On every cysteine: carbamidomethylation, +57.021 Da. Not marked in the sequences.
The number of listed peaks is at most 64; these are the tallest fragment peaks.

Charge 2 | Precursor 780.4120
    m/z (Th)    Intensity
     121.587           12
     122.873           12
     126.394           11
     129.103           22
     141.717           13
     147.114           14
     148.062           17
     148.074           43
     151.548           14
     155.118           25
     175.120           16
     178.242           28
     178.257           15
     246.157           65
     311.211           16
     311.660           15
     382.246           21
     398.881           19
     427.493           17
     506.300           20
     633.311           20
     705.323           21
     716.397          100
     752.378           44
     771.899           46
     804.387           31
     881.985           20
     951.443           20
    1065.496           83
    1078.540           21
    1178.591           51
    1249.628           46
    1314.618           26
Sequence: [Delta:H(2)C(2)]-KGVAINFVTENDAR
Probability: 0.80
Peak labels:
155.118  b1+
175.120  y1+
246.157  y2+
311.211  b3+
382.246  b4+
705.323  y6+
771.899  precursor-NH3++
804.387  y7+
951.443  y8+
1065.496  y9+
1178.591  y10+
1249.628  y11+

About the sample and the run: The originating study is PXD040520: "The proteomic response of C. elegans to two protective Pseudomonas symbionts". Organism of origin: Caenorhabditis elegans. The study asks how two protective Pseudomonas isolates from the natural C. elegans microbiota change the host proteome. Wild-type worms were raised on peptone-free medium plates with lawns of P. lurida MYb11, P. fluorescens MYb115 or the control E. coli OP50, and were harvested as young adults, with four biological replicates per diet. The sample: material: whole body; genotype: wild type; treatment: Escherichia coli OP50 (control); time: 12 h post L4 (young adult); medium: peptone-free medium plates. Enzyme: trypsin. For these measurements the instrument was Orbitrap Fusion Lumos and fragmentation was done by HCD.